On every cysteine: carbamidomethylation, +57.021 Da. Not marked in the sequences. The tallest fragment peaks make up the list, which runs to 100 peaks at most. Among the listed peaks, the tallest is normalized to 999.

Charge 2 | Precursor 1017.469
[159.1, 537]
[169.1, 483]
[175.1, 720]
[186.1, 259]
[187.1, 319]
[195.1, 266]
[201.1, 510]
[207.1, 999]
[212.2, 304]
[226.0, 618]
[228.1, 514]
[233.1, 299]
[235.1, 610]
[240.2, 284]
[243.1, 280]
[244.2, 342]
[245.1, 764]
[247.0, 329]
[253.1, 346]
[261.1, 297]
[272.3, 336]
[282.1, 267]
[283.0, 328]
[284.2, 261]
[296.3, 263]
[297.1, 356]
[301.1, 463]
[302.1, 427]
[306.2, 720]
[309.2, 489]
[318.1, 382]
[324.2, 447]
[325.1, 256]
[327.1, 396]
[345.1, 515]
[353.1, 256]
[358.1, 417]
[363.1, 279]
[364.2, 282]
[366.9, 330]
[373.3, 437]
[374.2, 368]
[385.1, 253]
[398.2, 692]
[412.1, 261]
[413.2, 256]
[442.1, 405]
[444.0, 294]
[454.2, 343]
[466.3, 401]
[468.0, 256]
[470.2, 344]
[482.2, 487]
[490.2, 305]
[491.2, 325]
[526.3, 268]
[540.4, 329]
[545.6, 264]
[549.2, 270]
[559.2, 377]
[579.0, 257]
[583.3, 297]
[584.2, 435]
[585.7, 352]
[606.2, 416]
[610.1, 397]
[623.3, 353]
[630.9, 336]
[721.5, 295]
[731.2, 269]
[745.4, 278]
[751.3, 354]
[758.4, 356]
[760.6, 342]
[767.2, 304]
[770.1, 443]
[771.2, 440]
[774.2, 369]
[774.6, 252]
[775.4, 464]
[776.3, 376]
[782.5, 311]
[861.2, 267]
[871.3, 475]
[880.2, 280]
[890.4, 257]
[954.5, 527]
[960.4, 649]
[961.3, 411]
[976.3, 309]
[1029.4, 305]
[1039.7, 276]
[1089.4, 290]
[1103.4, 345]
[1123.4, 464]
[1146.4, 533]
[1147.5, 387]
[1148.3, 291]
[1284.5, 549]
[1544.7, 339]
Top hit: SFAGQPYHGEWPAGTCIR, probability 99%
Elemental formula: C91H128N26O26S
Intensity explained: 22%
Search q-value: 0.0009
Neutral mass: 2032.923 Da
Identified fragments: immonium W = 159.1 | y1 = 175.1 | a2 = 207.1 | b2 = 235.1 | b3 = 306.2 | b4-H2O = 345.1 | b4 = 363.1 | b5 = 491.2 | y4 = 549.2 | y5 = 606.2 | b7 = 751.3 | y7 = 774.6 | y8 = 960.4 | y8 iso1 = 961.3 | y9 = 1089.4 | y10 = 1146.4 | y10 iso1 = 1147.5

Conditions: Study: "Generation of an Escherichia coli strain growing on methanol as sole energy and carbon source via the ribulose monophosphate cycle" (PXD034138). Origin (species): Escherichia coli. The sample: material: cells. enzyme=trypsin. The instrument was Orbitrap Fusion Lumos. Fragment m/z values are accurate only to about 0.5.